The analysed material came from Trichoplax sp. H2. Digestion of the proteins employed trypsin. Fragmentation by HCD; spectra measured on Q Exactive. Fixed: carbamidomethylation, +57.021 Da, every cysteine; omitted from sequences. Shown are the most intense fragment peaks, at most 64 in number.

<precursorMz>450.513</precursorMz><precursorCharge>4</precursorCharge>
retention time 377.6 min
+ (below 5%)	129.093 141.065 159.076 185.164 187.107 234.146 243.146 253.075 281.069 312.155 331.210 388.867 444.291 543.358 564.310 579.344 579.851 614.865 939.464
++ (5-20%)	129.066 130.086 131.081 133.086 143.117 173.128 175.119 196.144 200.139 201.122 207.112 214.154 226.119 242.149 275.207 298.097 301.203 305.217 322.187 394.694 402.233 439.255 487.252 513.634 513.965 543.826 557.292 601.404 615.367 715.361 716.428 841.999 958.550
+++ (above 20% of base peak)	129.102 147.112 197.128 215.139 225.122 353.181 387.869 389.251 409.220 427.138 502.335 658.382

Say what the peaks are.
m/z 129.102: y1-H2O
m/z 658.382: y12^2
m/z 353.181: b3-H2O
m/z 502.335: y4
m/z 225.122: b2-H2O
m/z 215.139: a2
m/z 147.112: y1
m/z 389.251: y3
m/z 301.203: y5^2
m/z 130.086: y1-NH3
m/z 439.255: y12^3
m/z 716.428: y6
m/z 601.404: y5
m/z 275.207: y2
m/z 958.550: y8
m/z 543.826: y9^2
m/z 615.367: y11^2 M+1
m/z 614.865: y11^2
m/z 579.851: y10^2 M+1
m/z 579.344: y10^2

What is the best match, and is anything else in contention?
{"ELQISAAKEIDVLNKK": 0.99}

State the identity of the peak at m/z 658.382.
That peak, m/z 658.382, is y12^2: the last 12 residues (SAAKEIDVLNKK), charge 2+.

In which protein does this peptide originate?
40S ribosomal protein S7 (TRIADDRAFT_63335, B3S2P5, Trichoplax adhaerens), residues 42 to 57.

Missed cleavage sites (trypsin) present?
The number of missed sites is 2: after K8 and K15.